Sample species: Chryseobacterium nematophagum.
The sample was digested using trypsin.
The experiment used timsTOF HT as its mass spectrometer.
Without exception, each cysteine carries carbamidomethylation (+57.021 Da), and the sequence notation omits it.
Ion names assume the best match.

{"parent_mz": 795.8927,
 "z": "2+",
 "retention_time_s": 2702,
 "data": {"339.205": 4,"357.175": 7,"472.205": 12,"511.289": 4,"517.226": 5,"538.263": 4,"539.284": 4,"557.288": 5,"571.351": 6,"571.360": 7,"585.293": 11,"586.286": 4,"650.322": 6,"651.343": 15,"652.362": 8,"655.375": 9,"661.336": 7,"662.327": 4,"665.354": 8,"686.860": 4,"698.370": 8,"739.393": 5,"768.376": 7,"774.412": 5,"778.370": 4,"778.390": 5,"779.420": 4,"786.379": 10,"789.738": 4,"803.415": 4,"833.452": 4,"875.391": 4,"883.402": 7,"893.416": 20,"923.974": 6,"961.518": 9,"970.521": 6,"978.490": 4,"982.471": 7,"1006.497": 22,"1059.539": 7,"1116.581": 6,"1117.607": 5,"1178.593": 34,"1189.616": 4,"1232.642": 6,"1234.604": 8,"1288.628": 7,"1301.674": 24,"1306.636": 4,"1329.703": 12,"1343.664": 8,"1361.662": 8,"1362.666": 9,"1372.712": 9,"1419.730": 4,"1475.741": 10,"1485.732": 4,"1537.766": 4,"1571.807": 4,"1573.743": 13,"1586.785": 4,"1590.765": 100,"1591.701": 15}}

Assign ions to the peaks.
b3 357.175
b4 472.205
b5 585.293
y6 650.322
b6 698.370
y7 778.390
y8-H2O 875.391
y8 893.416
y9 1006.497
y11 1234.604
y12 1362.666
y13 1475.741

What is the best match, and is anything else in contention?
DIQDLIDQQNGGFK (prob. 99%)

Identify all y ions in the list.
y6, y7, y8, y9, y11, y12 and y13.

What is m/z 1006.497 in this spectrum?
m/z 1006.497 is assigned as y9, that is, the last 9 residues (IDQQNGGFK), charge 1+.